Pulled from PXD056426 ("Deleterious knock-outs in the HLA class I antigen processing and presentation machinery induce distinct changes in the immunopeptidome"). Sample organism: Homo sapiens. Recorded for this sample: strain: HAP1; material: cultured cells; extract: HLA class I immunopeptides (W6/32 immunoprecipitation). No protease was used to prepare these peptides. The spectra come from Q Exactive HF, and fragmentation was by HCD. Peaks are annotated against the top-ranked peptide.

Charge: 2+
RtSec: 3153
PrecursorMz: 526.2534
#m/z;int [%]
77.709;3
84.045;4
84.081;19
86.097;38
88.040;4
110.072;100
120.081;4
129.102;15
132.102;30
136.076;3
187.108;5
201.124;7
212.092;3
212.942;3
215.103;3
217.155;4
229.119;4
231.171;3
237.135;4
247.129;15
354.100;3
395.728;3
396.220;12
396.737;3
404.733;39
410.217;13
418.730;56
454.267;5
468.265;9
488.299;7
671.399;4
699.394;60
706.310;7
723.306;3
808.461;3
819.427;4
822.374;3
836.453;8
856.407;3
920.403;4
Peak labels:
- 132.10: y1
- 247.13: y2
- 706.31: b6
- 920.40: b8
- 229.12: y2-H2O
- 856.41: b8-CH4SO
- 84.05: imm(E-H2O)
- 84.08: imm(K-NH3)
- 86.10: imm(L/I)
- 88.04: imm(D)
Assignment: KEM(ox)VSDVDL
Conf.: 90%
Modifications: oxidation on M3
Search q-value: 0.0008
Residues whose order the peaks leave open: K1-D6